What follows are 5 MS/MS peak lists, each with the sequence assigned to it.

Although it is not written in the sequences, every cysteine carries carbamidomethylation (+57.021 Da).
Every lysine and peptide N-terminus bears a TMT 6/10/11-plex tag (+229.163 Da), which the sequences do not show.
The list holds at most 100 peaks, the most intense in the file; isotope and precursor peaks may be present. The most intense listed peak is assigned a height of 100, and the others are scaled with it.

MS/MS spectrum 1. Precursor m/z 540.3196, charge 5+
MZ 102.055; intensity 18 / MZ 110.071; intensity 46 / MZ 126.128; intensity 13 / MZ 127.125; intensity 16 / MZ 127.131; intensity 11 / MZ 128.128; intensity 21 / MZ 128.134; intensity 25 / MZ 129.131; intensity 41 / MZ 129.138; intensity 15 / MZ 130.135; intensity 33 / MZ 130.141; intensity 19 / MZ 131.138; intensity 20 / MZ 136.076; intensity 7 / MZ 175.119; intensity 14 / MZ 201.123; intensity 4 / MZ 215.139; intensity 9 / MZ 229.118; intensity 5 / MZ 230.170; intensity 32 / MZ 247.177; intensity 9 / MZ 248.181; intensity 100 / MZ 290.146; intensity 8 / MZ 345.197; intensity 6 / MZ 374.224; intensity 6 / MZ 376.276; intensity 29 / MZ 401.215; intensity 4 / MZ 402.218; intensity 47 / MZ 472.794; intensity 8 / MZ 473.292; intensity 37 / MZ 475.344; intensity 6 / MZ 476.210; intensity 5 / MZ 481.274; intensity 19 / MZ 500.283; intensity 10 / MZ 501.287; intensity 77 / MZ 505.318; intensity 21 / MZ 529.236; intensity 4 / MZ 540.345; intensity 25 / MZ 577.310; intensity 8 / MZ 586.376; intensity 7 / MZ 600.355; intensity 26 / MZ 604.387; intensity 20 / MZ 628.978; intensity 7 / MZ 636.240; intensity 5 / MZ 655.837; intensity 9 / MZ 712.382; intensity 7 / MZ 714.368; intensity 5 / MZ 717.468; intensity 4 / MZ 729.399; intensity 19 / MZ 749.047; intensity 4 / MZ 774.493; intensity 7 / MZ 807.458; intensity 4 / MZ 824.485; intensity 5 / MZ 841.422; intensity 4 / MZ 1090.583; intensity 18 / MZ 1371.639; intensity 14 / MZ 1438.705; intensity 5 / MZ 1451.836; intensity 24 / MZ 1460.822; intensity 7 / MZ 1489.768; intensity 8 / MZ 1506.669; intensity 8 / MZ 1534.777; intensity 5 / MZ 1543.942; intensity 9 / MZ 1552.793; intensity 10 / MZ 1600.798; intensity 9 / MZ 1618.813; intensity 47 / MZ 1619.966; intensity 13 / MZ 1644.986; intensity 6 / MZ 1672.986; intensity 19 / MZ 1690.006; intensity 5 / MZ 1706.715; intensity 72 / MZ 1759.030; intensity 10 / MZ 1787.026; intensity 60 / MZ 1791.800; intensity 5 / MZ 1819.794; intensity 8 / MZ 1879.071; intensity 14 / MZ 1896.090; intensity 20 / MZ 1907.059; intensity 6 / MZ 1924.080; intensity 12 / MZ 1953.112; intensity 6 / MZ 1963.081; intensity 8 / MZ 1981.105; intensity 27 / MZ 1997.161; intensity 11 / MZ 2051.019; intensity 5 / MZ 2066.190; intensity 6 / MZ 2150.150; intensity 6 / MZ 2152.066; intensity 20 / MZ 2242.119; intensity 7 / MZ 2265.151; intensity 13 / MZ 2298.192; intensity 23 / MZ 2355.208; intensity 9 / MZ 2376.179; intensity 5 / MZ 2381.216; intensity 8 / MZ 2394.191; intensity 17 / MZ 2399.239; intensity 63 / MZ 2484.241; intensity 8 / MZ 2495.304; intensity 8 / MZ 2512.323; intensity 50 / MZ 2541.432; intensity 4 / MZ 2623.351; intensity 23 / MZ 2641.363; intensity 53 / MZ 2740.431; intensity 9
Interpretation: KLEDQNKENHGLVEK (confident)
Molecular formula: C107[13C]16H205N27[15N]4O35; Backbone bonds with an ion: 9 of 14; Protein match: Unconventional myosin-Vc (MYO5C, Q9NQX4); Residues the ladder does not order: K1-D4, Q5-K7
Fragment annotation:
y1	376.276
y2	505.318
y3	604.387
y4	717.468
y5	774.493
b4^2+	472.794
b7	1543.942
b8	1672.986
b9	1787.026
b10	1924.080
b11	1981.105
y3-18	586.376
b10-17	1907.059
b11-18	1963.081
a8	1644.986
a9	1759.030
a10	1896.090
a11	1953.112
Imm-E	102.055
Imm-H	110.071
cleaved tag	230.170
reporter ion	126.128
reporter ion	127.125
reporter ion	127.131
reporter ion	128.128
reporter ion	128.134
reporter ion	129.131
reporter ion	129.138
reporter ion	130.135
reporter ion	130.141
reporter ion	131.138

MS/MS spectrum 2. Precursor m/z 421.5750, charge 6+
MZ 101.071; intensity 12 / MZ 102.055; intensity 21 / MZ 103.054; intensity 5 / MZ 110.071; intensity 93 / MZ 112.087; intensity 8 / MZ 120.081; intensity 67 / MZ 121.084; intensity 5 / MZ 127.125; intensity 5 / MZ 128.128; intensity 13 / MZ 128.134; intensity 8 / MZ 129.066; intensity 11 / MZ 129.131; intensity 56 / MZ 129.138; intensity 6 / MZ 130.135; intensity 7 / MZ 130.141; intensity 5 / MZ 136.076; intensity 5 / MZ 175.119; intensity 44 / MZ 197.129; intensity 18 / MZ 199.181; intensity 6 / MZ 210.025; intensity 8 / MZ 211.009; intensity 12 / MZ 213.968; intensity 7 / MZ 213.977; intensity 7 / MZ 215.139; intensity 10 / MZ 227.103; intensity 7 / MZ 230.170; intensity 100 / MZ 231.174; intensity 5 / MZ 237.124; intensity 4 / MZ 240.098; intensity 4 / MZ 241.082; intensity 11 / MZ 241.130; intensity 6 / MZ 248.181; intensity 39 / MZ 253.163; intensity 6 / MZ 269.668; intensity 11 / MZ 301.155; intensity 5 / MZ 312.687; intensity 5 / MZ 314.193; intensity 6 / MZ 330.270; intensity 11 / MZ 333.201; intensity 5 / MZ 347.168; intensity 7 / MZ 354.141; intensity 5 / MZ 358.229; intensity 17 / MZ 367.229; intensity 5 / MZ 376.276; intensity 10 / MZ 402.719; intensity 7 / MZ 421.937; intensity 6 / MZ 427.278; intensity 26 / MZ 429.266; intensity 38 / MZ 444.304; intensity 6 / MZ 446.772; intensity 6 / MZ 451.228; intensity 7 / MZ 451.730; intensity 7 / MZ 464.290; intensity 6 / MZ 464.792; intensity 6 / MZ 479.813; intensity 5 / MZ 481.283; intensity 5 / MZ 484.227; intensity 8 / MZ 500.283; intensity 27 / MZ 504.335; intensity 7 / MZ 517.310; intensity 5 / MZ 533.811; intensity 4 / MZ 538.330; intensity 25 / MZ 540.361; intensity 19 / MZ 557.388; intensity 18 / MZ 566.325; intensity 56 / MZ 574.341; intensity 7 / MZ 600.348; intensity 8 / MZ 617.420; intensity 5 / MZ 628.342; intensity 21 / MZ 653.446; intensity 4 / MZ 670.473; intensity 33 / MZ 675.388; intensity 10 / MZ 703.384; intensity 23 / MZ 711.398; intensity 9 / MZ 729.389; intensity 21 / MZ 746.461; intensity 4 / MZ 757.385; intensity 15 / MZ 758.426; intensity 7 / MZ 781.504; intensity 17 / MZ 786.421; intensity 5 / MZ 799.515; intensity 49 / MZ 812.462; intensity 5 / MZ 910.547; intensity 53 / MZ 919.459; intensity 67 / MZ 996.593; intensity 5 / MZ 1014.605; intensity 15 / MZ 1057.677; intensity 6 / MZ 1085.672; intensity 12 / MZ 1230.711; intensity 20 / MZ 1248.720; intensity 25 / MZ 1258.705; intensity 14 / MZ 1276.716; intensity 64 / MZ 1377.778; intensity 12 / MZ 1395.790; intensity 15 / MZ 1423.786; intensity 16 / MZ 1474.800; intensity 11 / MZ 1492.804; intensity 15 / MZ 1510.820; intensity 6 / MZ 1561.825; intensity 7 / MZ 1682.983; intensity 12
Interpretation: QAHHTDKFSSQELILRR (confident)
Molecular formula: C105[13C]8H184N32[15N]2O31; Backbone bonds with an ion: 15 of 16; Protein match: Protein-glutamine gamma-glutamyltransferase E (TGM3, Q08188); Residues the ladder does not order: L15-R16
Fragment annotation:
y1	175.119
y3	444.304
y4	557.388
y5	670.473
y6	799.515
y7^2+	464.290
y8	1014.605
b1	358.229
b2	429.266
b3	566.325
b4	703.384
b5^2+	402.719
b6	919.459
b7	1276.716
b8	1423.786
b9	1510.820
y2-17	314.193
y3-17	427.278
y4-17	540.361
y5-17	653.446
y6-18	781.504
y7-17	910.547
y8-18	996.593
b5-18	786.421
b6-18^2+	451.228
b7-18	1258.705
b9-18	1492.804
a3	538.330
a4	675.388
a7	1248.720
a8	1395.790
int(HTD)	354.141
int(TDK)	574.341
int(HTDK)	711.398
Imm-Q	101.071
Imm-E	102.055
Imm-H	110.071
Imm-R-17	112.087
Imm-F	120.081
cleaved tag	230.170
reporter ion	127.125
reporter ion	128.128
reporter ion	128.134
reporter ion	129.131
reporter ion	129.138
reporter ion	130.135
reporter ion	130.141
Imm-F isotope	121.084
cleaved tag isotope	231.174
b6-18^2+ isotope	451.730
y7^2+ isotope	464.792

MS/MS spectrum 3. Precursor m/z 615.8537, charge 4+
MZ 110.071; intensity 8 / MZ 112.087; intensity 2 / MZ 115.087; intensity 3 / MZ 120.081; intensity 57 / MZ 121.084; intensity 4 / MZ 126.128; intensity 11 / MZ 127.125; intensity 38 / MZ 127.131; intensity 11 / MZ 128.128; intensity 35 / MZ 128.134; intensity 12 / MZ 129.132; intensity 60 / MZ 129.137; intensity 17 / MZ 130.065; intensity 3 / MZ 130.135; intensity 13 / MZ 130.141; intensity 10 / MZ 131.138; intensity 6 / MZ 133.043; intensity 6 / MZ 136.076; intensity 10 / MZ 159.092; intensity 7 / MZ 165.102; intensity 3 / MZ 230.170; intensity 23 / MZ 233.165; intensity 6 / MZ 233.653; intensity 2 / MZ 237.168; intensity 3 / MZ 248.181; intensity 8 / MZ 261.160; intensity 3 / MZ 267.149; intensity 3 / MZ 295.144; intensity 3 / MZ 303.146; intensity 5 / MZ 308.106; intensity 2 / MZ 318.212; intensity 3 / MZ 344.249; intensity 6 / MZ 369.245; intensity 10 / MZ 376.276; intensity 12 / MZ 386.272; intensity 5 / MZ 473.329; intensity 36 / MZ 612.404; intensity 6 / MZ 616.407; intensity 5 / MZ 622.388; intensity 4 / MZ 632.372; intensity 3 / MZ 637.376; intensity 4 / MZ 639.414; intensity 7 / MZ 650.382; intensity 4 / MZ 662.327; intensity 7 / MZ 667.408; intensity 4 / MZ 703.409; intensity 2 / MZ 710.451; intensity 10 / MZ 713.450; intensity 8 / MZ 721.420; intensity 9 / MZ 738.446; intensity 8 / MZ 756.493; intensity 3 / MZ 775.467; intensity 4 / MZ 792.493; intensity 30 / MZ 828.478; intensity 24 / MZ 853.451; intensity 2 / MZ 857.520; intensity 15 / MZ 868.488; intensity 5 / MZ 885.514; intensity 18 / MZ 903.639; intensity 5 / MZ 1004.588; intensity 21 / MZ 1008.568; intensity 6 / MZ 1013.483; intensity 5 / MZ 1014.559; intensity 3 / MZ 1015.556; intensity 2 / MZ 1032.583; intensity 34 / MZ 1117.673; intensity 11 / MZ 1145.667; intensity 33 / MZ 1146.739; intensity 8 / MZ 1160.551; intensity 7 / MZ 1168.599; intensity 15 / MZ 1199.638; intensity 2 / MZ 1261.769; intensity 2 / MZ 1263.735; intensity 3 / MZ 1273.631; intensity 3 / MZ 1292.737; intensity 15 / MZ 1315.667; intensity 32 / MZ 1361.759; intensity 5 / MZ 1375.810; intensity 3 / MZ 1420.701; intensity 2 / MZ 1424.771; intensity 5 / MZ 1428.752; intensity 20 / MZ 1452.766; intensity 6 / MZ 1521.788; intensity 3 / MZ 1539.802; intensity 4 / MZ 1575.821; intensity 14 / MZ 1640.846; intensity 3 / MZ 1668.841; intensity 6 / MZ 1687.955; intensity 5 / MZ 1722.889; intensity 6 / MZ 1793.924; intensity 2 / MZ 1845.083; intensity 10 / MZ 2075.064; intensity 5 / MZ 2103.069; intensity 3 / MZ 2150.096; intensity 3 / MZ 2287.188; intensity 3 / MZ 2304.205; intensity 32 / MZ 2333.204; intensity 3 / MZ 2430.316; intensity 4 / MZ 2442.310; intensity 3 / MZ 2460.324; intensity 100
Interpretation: RIVDDWANDGWGLKK (probable)
Molecular formula: C104[13C]12H181N26[15N]3O29; Backbone bonds with an ion: 9 of 14; Protein match: Calnexin (CANX, P27824); Residues the ladder does not order: I2-D4, G10-W11, G12-K14
Fragment annotation:
y1	376.276
y4	903.639
y6	1146.739
y7	1261.769
y8	1375.810
b1	386.272
b4	713.450
b5	828.478
b6	1014.559
b8	1199.638
y7-18^2+	622.388
Imm-R-17	112.087
Imm-W	159.092
cleaved tag	230.170
reporter ion	126.128
reporter ion	127.125
reporter ion	127.131
reporter ion	128.128
reporter ion	128.134
reporter ion	129.132
reporter ion	129.137
reporter ion	130.135
reporter ion	130.141
reporter ion	131.138
b6 isotope	1015.556

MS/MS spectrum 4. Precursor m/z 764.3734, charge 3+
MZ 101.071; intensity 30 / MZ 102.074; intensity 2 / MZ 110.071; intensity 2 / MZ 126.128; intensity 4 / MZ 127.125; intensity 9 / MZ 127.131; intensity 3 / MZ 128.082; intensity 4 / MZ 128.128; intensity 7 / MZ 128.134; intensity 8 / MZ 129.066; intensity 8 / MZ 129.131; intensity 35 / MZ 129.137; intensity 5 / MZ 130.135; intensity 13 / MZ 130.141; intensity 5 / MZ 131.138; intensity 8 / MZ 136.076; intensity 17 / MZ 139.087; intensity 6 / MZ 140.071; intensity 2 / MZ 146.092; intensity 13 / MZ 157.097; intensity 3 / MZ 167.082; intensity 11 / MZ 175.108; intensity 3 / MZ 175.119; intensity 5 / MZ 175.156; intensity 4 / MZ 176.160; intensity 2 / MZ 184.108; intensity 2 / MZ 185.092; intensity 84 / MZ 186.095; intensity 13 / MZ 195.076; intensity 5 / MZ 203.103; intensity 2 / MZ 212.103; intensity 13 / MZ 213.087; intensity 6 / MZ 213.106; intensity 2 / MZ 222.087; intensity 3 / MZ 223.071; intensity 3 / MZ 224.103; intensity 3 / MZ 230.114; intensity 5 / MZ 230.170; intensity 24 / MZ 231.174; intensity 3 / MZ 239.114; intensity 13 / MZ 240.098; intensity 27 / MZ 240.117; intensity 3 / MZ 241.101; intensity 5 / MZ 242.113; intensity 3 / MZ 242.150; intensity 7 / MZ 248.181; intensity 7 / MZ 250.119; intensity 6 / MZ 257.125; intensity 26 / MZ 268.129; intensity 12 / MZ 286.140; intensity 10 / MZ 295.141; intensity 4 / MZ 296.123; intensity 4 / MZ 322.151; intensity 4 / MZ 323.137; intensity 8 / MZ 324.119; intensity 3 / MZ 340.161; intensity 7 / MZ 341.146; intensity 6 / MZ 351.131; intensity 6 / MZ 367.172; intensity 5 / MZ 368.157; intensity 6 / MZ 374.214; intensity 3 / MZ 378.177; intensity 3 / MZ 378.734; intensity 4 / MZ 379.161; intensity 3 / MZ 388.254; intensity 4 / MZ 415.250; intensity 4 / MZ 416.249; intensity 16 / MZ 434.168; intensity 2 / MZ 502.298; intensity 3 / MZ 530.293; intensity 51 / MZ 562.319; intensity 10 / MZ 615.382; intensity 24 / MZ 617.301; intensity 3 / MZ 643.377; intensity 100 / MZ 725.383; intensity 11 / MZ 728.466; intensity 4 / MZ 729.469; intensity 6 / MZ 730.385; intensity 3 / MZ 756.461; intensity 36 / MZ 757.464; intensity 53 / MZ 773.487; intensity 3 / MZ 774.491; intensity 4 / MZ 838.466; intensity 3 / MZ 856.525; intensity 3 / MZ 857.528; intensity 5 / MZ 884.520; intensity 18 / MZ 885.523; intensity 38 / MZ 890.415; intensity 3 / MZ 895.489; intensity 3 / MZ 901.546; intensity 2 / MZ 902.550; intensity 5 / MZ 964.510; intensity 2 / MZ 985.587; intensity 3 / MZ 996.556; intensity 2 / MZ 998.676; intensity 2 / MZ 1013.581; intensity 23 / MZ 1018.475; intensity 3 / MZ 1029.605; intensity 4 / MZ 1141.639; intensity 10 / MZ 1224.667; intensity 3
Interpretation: NAFYIGSYQQCINEAQR (probable)
Molecular formula: C97[13C]4H152N27[15N]O31S; Backbone bonds with an ion: 11 of 16; Protein match: Coatomer subunit epsilon (COPE, O14579); Residues the ladder does not order: N1-A2, S7-Q9, N13-E14, A15-Q16
Fragment annotation:
y1	175.119
y3	374.214
y5	617.301
y6	730.385
y7	890.415
y8	1018.475
b2	415.250
b3	562.319
b4	725.383
b5	838.466
b6	895.489
b7-18	964.510
Imm-Q	101.071
Imm-Y	136.076
cleaved tag	230.170
reporter ion	126.128
reporter ion	127.125
reporter ion	127.131
reporter ion	128.128
reporter ion	128.134
reporter ion	129.131
reporter ion	129.137
reporter ion	130.135
reporter ion	130.141
reporter ion	131.138
Imm-Q isotope	102.074
cleaved tag isotope	231.174

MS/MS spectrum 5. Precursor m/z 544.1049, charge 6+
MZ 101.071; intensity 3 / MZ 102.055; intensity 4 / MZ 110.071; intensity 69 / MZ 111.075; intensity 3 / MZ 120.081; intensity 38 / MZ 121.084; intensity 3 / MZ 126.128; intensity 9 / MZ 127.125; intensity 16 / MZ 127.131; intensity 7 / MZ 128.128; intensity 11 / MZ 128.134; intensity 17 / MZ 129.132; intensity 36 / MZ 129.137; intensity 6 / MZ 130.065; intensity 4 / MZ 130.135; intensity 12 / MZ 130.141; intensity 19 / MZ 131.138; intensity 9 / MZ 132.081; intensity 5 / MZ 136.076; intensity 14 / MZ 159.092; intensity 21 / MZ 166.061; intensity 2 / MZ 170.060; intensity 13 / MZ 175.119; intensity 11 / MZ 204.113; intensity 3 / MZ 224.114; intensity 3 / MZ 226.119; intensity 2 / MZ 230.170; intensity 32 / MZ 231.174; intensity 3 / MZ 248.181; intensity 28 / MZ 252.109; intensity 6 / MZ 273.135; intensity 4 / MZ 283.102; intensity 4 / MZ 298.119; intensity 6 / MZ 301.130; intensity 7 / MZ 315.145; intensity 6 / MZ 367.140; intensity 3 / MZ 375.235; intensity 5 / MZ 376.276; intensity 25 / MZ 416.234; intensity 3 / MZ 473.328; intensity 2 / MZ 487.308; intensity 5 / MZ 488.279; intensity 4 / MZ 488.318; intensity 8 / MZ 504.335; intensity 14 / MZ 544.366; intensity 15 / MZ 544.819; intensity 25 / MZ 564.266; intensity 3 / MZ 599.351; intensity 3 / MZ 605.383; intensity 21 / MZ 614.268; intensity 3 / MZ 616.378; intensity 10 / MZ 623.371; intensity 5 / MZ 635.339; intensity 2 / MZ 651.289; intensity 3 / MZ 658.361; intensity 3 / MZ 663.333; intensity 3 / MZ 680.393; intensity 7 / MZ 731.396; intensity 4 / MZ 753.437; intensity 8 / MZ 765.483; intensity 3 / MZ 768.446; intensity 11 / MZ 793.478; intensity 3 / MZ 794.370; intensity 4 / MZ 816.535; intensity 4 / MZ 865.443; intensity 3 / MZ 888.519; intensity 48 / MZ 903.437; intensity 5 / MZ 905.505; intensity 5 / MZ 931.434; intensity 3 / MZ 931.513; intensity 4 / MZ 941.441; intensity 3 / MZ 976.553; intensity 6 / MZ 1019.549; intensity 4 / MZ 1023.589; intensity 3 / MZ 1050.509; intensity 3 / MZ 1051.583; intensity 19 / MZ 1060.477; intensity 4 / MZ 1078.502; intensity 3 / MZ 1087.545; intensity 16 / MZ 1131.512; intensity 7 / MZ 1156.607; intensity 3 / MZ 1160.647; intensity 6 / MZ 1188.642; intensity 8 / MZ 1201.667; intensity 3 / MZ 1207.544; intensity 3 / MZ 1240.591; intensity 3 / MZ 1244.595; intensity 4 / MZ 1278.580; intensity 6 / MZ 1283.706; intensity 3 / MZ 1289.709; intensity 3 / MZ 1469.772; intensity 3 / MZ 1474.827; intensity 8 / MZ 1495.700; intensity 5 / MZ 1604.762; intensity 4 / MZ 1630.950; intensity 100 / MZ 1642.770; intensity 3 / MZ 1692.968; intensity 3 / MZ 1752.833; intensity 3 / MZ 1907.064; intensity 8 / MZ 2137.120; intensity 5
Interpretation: WQQGNVFSCSVMHEALHNHYTQK (probable)
Molecular formula: C138[13C]8H217N39[15N]2O40S2; Backbone bonds with an ion: 8 of 22; Residues the ladder does not order: W1-H13, E14-L16
Fragment annotation:
y1	376.276
y2	504.335
y3	605.383
y4	768.446
y5	905.505
y6	1019.549
y7	1156.607
y10	1469.772
y2-17	487.308
Imm-Q	101.071
Imm-E	102.055
Imm-H	110.071
Imm-F	120.081
Imm-Y	136.076
Imm-W	159.092
cleaved tag	230.170
reporter ion	126.128
reporter ion	127.125
reporter ion	127.131
reporter ion	128.128
reporter ion	128.134
reporter ion	129.132
reporter ion	129.137
reporter ion	130.135
reporter ion	130.141
reporter ion	131.138
Imm-H isotope	111.075
Imm-F isotope	121.084
cleaved tag isotope	231.174

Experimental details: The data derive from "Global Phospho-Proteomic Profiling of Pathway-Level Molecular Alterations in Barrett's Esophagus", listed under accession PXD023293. The sample comes from Homo sapiens. Protease for the digest: trypsin. Mass spectrometer: Q Exactive HF-X. Multiply charged fragments may be listed at their singly charged m/z, since the data were charge-deconvoluted.